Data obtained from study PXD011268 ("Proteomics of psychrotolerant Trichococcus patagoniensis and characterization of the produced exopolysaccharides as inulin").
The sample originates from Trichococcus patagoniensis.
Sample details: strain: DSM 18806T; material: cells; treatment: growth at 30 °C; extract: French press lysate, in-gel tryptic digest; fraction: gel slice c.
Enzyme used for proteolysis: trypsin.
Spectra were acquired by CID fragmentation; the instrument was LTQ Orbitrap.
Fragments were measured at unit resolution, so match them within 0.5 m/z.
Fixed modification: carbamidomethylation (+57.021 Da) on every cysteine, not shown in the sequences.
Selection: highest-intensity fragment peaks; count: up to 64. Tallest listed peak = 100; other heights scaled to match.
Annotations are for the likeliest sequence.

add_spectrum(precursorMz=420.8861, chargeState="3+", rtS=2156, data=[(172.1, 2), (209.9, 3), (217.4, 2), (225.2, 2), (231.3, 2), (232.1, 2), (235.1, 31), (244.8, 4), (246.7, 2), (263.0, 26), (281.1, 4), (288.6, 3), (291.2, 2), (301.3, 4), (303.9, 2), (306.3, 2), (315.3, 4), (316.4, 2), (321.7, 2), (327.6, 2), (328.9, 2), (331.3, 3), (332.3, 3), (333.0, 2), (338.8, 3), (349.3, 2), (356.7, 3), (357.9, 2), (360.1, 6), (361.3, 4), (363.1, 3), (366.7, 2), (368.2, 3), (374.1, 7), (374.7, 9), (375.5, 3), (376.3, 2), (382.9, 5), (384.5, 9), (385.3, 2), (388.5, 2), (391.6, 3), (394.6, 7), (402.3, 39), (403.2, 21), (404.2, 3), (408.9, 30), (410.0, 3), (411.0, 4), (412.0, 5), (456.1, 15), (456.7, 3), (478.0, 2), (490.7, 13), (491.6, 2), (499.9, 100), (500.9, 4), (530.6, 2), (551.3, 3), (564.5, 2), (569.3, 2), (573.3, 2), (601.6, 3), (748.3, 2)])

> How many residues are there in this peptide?
Number of residues: 11.

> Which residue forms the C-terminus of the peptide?
Arginine, written R.

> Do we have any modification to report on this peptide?
No.

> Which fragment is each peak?
374.7 (y7++), 499.9 (y9++), 263.0 (b2+), 490.7 (y9-H2O++), 235.1 (a2+), 456.1 (y8++ or y4-NH3+)

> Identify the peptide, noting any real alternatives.
1) DFSYFGALGKR [almost certain]